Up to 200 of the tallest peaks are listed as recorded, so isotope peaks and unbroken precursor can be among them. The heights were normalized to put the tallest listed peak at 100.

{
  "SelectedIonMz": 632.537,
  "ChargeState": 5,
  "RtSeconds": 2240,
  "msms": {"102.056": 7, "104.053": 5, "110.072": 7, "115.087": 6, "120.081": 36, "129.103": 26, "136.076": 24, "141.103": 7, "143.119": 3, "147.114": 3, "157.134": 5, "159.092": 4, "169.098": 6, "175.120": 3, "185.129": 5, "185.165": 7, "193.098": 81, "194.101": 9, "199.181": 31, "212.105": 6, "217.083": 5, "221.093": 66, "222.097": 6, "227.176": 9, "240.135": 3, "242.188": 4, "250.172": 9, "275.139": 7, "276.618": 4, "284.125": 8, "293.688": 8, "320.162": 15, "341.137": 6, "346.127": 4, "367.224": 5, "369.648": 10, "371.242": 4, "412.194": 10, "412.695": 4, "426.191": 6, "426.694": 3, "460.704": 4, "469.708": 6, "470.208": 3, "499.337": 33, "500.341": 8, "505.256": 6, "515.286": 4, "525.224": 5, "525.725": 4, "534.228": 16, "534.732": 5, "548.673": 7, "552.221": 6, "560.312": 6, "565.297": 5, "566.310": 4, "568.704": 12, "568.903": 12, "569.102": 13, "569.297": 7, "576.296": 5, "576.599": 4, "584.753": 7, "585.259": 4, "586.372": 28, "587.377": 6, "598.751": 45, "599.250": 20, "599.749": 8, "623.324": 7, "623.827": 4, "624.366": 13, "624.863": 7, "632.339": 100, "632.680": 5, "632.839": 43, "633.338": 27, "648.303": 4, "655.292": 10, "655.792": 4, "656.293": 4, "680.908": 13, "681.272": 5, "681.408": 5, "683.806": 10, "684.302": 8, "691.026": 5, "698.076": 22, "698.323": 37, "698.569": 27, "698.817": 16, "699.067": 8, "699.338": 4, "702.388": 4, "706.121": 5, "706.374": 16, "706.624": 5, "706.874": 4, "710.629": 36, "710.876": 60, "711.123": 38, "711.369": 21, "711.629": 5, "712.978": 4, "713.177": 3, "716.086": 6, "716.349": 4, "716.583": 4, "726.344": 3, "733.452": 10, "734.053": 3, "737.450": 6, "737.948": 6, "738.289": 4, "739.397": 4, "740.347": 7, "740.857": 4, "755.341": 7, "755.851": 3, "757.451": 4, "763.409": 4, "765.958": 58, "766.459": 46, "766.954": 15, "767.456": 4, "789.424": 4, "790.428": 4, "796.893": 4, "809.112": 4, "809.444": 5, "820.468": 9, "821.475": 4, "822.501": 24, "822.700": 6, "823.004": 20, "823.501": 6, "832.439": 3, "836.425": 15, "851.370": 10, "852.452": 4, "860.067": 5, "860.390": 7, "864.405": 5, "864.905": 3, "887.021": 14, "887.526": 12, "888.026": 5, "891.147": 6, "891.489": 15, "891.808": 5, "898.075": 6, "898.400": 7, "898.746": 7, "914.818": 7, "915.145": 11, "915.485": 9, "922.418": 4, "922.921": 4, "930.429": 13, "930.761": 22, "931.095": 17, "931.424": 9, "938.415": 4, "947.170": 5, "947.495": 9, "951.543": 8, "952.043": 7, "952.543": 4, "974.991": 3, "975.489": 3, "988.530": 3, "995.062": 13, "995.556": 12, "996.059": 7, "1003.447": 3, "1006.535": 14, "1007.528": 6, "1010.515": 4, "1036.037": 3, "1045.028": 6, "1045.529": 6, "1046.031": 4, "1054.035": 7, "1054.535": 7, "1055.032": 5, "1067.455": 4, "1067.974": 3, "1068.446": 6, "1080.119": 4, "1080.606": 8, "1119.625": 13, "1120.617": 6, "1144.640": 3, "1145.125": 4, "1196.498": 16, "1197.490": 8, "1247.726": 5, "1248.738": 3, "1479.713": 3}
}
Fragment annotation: 193.098 -> a2, 221.093 -> b2, 765.958 -> y14 2+, 766.459 -> y14 2+ isotope, 120.081 -> imm. F, 499.337 -> y4, 199.181 -> int. LI-CO, 586.372 -> y5, 129.103 -> y1-H2O, 822.501 -> y15 2+, 136.076 -> imm. Y, 823.004 -> y15 2+ isotope, 320.162 -> b3, 891.489 -> y24 3+ isotope, 766.954 -> y14 2+ 2nd isotope, 887.021 -> y16 2+, 1006.535 -> y9, 995.062 -> y18 2+, 624.366 -> y11 2+, 1119.625 -> y10, 680.908 -> y12 2+, 569.102 -> y26 5+ 2nd isotope, 995.556 -> y18 2+ isotope, 568.704 -> y26 5+, 568.903 -> y26 5+ isotope, 887.526 -> y16 2+ isotope, 915.145 -> y25 3+ isotope, 250.172 -> y4 2+, 227.176 -> int. LI, 820.468 -> y7, 915.485 -> y25 3+ 2nd isotope, 194.101 -> a2 isotope, 500.341 -> y4 isotope, 293.688 -> y5 2+, 951.543 -> y17 2+, 284.125 -> int. PAD, 102.056 -> imm. E, 110.072 -> imm. H, 914.818 -> y25 3+, 996.059 -> y18 2+ 2nd isotope, 569.297 -> y26 5+ 3rd isotope, 624.863 -> y11 2+ isotope, 548.673 -> y15 3+, 952.043 -> y17 2+ isotope, 141.103 -> int. PA-CO, 587.377 -> y5 isotope, 823.501 -> y15 2+ 2nd isotope, 222.097 -> b2 isotope, 737.948 -> y13 2+ isotope, 737.450 -> y13 2+, 891.147 -> y24 3+, 560.312 -> y10 2+, 169.098 -> int. PA, 367.224 -> y6 2+, 681.408 -> y12 2+ isotope, 888.026 -> y16 2+ 2nd isotope, 1247.726 -> y11, 809.444 -> y22 3+ isotope, 947.170 -> y26 3+, 681.272 -> int. PADMHE, 104.053 -> imm. M, 217.083 -> int. SE, 757.451 -> y14-NH3 2+, 809.112 -> y22 3+, 821.475 -> y7 isotope, 767.456 -> y14 2+ 3rd isotope, 1080.119 -> y20 2+, 346.127 -> int. SEE, 242.188 -> int. IK, 952.543 -> y17 2+ 2nd isotope, 147.114 -> y1, 1144.640 -> y21 2+, 1248.738 -> y11 isotope, 988.530 -> y9-H2O
Suggested sequence: GYVPADMHEGLSEEIGLIKLDASFSPVRK - 99%
Mods: none
Cleavages seen: 22 of 28
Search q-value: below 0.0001
Protein match: DNA-directed RNA polymerase subunit alpha (rpoA, Q72CF4)
Species: Nitratidesulfovibrio vulgaris

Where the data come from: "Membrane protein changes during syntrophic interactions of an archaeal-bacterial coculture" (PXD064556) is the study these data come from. Species in the dataset: Nitratidesulfovibrio vulgaris str. Hildenborough and Methanococcus maripaludis S2. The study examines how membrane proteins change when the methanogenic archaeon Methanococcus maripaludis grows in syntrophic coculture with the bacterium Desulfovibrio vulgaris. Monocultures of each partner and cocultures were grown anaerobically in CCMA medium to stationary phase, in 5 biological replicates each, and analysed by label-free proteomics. Sample details: material: whole cells; medium: CCMA medium, anaerobic, 37 °C; time: stationary phase. Enzyme: trypsin. Setup: Orbitrap Exploris 480, HCD.